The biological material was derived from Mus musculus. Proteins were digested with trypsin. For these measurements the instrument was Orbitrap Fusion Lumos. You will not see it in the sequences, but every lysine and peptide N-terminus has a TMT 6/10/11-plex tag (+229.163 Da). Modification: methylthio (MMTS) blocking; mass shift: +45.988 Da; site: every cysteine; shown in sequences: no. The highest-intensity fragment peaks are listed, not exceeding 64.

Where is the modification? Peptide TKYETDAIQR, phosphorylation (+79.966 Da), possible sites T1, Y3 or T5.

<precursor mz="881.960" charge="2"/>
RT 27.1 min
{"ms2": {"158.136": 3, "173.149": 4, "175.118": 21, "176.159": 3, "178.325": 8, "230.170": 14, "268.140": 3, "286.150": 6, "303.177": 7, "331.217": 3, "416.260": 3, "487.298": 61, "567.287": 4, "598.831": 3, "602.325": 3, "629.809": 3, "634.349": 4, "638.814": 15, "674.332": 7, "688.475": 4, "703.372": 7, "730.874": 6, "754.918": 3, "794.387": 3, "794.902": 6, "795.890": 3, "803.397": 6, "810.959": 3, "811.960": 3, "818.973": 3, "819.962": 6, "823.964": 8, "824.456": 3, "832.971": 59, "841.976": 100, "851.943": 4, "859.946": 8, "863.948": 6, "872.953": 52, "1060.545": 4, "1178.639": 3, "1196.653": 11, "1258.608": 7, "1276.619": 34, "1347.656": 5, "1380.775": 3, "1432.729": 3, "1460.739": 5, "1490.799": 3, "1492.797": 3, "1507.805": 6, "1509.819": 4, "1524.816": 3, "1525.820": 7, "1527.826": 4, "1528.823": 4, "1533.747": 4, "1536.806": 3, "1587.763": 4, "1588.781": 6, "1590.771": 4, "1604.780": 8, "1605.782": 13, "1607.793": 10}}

Y3 fits b1 at 331.217 and b2 at 688.475; the alternative, T1, fails to. The ion evidence from y6 at 703.372 and b4 at 1060.545 matches a modified Y3 and not a modification on T5. The residue carrying it is Y3: TKY[Phospho]ETDAIQR.

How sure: firm
Annotated peaks: 487.298: y4; 832.971: prec-H3PO4++; 872.953: prec-H2O++; 1276.619: b6; 175.118: y1; 638.814: b6++; 230.170: intact tag; 674.332: b7++; 1258.608: b6-H2O; 703.372: y6; 303.177: y2; 730.874: b8++; 286.150: y2-NH3; 794.902: b9++; 1347.656: b7; 1460.739: b8; 688.475: b2; 1060.545: b4; 602.325: y5; 331.217: b1; 416.260: y3; 629.809: b6-H2O++